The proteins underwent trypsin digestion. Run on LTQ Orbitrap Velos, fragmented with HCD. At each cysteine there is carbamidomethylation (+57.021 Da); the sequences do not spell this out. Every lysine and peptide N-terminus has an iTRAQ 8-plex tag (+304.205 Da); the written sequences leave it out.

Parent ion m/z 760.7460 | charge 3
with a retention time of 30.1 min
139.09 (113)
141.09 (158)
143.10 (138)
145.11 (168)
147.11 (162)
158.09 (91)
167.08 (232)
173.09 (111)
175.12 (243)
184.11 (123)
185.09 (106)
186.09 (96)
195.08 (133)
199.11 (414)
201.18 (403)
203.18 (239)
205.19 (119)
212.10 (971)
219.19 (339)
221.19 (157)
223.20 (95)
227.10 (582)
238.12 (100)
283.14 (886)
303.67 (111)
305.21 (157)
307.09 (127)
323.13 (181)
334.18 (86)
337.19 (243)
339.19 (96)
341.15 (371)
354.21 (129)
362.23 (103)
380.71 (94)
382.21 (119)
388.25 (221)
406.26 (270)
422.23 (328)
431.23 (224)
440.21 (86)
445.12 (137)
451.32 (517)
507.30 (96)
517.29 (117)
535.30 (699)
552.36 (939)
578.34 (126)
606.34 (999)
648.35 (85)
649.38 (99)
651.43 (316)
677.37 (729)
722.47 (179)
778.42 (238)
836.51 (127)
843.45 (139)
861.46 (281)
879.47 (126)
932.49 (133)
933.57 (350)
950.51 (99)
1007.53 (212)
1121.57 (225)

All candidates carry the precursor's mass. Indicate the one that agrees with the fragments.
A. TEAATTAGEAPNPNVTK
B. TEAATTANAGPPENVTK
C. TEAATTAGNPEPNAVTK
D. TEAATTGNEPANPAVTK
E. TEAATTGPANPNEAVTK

C, sequence TEAATTAGNPEPNAVTK.

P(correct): 99%
Identified fragments:
ion	m/z
y1+	451.32
y2+	552.36
y3+	651.43
y4+	722.47
y5+	836.51
y6+	933.57
b1+	406.26
b2+	535.30
b3+	606.34
b4+	677.37
b5+	778.42
b6+	879.47
b7+	950.51
b8+	1007.53
b9+	1121.57
b2-H2O+	517.29
b6-H2O+	861.46
b7-H2O+	932.49
a2+	507.30
a3+	578.34
a4+	649.38
int. NA-CO	158.09
int. AT	173.09
int. NP-CO	184.11
int. NA	186.09
int. PE-CO	199.11
int. NP	212.10
int. PE	227.10
int. PNA	283.14
int. NPE-H2O	323.13
int. NPE	341.15
int. PNAV	382.21
intact tag	305.21